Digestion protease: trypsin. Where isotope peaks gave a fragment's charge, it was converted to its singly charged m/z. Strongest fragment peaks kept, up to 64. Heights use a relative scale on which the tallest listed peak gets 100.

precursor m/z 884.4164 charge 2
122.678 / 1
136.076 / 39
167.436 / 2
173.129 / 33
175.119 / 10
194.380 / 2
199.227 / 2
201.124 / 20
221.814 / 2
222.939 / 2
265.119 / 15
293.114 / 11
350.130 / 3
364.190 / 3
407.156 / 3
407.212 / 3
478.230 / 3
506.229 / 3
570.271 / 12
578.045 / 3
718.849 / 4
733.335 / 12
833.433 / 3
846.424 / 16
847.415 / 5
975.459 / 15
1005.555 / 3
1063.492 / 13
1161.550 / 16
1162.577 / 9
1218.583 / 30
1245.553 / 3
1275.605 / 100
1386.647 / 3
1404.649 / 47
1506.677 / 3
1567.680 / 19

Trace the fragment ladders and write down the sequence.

A neutral mass of 1766.818 Da follows from the precursor at m/z 884.4164 with charge 2+.

From a start of water plus a proton (19.018), the y ions read from the C-terminal end:
y1 175.119: +156.101 = R
y3 407.212: +232.093 = possibly M + T
y4 570.271: +163.059 = Y
y5 733.335: +163.064 = Y
y6 846.424: +113.089 = L/I
y7 975.459: +129.035 = E
y ion 1161.550: +186.091 = possibly W, or S + V
y ion 1218.583: +57.033 = G
y ion 1275.605: +57.022 = G
y ion 1404.649: +129.044 = E
Between the last y ion and the whole peptide (MH+): 363.18 = a stretch that the mass alone does not identify

b ladder, read from the N-terminal end, beginning with a proton (1.007):
b2 201.124: +200.117 = possibly L/I + S, or T + V
b3 364.190: +163.066 = Y

Together the steps give <200.117>YEGG<186.091>ELYY<232.093>R, with each open stretch written as its mass. Leu and Ile weigh the same, so both are written L.

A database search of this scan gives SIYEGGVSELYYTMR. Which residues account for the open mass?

SI accounts for the 200.117 gap (calc. 200.116).
VS accounts for the 186.091 gap (calc. 186.100).
TM accounts for the 232.093 gap (calc. 232.088).
Its calculated mass is 1766.819 Da, and the precursor gives 1766.818.

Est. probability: 0.99
Peak assignments: 136.076 = Y immonium, 173.129 = a2, 175.119 = y1, 201.124 = b2, 265.119 = int. YT, 293.114 = int. YE, 364.190 = b3, 407.156 = int. YEGG, 407.212 = y3, 570.271 = y4, 733.335 = y5, 846.424 = y6, 975.459 = y7, 1161.550 = y9, 1218.583 = y10, 1275.605 = y11, 1386.647 = y12-H2O, 1404.649 = y12